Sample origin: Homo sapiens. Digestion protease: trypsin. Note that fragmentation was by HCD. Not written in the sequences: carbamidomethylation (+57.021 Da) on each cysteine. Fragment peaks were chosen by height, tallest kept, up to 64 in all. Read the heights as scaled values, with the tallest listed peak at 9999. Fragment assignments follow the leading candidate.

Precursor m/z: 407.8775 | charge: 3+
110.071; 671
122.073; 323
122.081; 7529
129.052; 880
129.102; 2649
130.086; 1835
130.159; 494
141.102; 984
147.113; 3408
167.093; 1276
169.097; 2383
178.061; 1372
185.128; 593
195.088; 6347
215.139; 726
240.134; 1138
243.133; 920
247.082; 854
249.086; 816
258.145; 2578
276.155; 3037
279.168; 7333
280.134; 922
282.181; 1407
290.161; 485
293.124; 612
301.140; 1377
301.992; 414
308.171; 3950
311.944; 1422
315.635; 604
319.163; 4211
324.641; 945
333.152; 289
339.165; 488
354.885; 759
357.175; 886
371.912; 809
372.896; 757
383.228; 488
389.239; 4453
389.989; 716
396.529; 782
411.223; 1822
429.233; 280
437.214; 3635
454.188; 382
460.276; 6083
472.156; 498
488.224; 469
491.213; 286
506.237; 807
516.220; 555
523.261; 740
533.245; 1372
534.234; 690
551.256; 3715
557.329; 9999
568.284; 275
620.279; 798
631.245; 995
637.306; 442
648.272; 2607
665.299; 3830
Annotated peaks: 147.11 -> y1; 276.16 -> y2; 389.24 -> y3; 460.28 -> y4; 557.33 -> y5; 279.17 -> y5^2; 195.09 -> b2; 308.17 -> b3; 437.21 -> b4; 551.26 -> b5; 665.30 -> b6; 333.15 -> b6^2; 129.10 -> y1-18; 130.09 -> y1-17; 258.15 -> y2-18; 290.16 -> b3-18; 533.25 -> b5-18; 534.23 -> b5-17; 648.27 -> b6-17; 324.64 -> b6-17^2; 167.09 -> a2; 523.26 -> a5; 637.31 -> a6; 141.10 -> int(PA-28); 169.10 -> int(PA); 185.13 -> int(AL); 215.14 -> int(LE-28); 243.13 -> int(LE); 282.18 -> int(PAL); 339.17 -> int(LEN-18); 357.18 -> int(LEN); 411.22 -> int(PALE); 110.07 -> imm H
Proposed sequence: GHLENNPALEK [0.90]
Modified residues: none | Precursor mass error: -3.5 ppm | Explained intensity: 72% | Backbone bonds with an ion: 9 of 10 | Precursor neutral mass: 1220.611 Da | Stretches of unproven order: G1-H2